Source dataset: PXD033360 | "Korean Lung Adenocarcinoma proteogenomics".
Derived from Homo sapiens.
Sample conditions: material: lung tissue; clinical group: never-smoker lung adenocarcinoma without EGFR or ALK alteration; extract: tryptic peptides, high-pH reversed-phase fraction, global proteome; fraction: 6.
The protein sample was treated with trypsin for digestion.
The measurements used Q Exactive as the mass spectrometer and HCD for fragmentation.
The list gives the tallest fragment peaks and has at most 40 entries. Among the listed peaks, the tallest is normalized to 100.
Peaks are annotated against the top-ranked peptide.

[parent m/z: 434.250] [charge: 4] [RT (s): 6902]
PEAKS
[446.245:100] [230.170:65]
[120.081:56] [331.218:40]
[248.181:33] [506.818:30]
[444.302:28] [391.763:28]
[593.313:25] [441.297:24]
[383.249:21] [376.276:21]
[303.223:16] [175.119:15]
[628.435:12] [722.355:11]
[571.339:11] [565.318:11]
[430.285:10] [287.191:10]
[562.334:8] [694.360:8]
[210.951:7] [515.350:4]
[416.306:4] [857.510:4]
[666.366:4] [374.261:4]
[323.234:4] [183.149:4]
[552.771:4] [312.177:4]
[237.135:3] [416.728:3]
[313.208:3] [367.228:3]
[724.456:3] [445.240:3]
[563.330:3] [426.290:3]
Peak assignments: y1 +K[TMT6plex] 376.276, y3^2 +LR 323.234, y4^2 +H 391.763, y5^2 +V 441.297, y6^2 +M 506.818, y7^2 +E 571.339, b1 +[TMT6plex]-T 331.218, b2 +D 446.245, b3 +F 593.313, b4 +E 722.355, y2-17 515.350, y3-17 628.435, y4-17^2 383.249, y7-18^2 562.334, a1 303.223, a3 565.318, a4 694.360, internal VH 237.135, imm(F) 120.081, intact tag 230.170
Shortlist:
- [TMT6plex]-TDFEMVHLRK[TMT6plex] | 99%
Mods: a TMT 6/10/11-plex tag on the N-terminus and a TMT 6/10/11-plex tag on K10 | Calculated monoisotopic mass: 1732.9700 Da | Explained intensity: 76% | Backbone bonds with an ion: 8 of 9 | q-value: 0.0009 | Protein's organism: Homo sapiens | Observed mass: 1732.971 Da